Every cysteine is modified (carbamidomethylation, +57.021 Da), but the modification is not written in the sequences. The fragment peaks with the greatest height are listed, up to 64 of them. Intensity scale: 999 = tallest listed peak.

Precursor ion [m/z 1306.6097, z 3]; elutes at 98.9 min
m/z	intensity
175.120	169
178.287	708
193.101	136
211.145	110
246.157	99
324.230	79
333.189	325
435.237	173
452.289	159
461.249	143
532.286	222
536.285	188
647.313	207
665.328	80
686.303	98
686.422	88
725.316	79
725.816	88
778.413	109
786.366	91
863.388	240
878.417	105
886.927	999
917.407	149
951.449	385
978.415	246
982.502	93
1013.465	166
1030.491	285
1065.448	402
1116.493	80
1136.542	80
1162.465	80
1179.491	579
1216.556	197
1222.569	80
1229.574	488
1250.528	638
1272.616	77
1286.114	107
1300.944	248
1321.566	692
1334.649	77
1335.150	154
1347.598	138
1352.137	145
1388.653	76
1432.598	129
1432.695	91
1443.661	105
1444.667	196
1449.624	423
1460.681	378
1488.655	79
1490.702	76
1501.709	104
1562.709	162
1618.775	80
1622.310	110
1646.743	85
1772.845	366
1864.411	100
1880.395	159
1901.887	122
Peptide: unknown

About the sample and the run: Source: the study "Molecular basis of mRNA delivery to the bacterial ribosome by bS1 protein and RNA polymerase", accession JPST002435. Organism(s): Escherichia coli. Digestion: trypsin. Precursors were fragmented using HCD; instrument: Orbitrap Fusion Lumos.